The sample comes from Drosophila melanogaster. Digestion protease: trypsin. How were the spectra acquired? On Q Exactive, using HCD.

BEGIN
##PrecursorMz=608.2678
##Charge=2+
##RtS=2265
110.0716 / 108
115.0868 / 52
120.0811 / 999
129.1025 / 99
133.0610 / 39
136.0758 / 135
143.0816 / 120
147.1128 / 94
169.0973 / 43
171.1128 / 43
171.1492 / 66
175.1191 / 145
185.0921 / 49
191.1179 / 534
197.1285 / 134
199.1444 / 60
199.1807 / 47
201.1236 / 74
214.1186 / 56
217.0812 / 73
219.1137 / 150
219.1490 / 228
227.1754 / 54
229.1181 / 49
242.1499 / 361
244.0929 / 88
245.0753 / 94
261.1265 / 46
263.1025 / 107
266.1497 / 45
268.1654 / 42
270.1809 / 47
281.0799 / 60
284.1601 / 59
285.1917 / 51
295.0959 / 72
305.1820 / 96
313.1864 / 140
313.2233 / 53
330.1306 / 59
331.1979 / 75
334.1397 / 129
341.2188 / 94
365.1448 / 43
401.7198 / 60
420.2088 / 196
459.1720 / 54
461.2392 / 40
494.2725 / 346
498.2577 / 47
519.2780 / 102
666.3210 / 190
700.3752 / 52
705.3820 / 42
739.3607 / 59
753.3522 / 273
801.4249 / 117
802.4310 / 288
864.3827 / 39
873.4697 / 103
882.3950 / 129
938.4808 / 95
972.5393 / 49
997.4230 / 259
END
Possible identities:
  AFDESGN[Deamidated]GYVR	0.98
Monoisotopic mass: 1214.5204 Da
Mass error: +0.5 ppm
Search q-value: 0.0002
Measured neutral mass: 1214.521 Da
Peak assignments:
* 120.0811 = immonium F
* 136.0758 = immonium Y
* 175.1191 = y1
* 191.1179 = a2
* 217.0812 = internal ES
* 219.1137 = b2
* 245.0753 = internal DE
* 263.1025 = internal FD
* 334.1397 = b3
* 494.2725 = y4
* 666.3210 = y6
* 753.3522 = y7
* 864.3827 = y8-H2O
* 882.3950 = y8
* 997.4230 = y9